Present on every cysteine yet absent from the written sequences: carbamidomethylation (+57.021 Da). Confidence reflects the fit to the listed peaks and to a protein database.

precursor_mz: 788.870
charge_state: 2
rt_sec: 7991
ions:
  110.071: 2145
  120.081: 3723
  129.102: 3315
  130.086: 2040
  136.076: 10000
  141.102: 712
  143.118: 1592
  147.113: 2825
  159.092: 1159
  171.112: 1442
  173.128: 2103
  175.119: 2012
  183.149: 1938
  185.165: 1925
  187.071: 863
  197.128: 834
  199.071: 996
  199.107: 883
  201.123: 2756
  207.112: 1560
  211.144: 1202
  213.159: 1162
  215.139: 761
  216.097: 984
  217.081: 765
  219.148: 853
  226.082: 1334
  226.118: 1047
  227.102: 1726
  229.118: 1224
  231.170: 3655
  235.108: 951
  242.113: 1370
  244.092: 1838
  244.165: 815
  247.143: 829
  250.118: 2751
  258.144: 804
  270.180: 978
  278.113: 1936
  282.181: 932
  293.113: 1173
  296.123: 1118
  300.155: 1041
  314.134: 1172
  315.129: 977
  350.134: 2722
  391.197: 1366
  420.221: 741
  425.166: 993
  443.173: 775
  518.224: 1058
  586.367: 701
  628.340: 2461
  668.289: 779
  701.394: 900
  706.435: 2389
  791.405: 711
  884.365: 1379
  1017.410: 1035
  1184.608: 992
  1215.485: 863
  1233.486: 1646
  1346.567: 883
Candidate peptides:
1. ESPESEGPAYEGLVL, probability 90%
Formula: C69H105N15O27
Calculated monoisotopic mass: 1575.7304 Da
Explained intensity: 32%
Bond coverage: 6 of 14
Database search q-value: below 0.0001
Protein match: Vacuolar protein sorting-associated protein 35 (VPS35, A0A671U9A4)
Position in protein: 784-798
Observed mass: 1575.725 Da
What each peak is: immonium Y = 136.076, b(2)-H2O = 199.071, y(2)-H2O = 213.159, b(2) = 217.081, internal GPA = 226.118, y(2) = 231.170, internal GLV = 270.180, b(3)-H2O = 296.123, internal EGL = 300.155, b(3) = 314.134, internal YEG = 350.134, b(4)-H2O = 425.166, b(4) = 443.173, internal PAYEG = 518.224, b(9) = 884.365, b(12)-H2O = 1215.485, b(12) = 1233.486, b(13) = 1346.567

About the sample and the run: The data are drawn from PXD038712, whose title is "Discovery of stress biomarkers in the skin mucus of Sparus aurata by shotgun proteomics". Sample: Sparus aurata. Sample details: material: skin mucus; treatment: hypoxia. Digestion protease: trypsin. The peptides were measured on Q Exactive.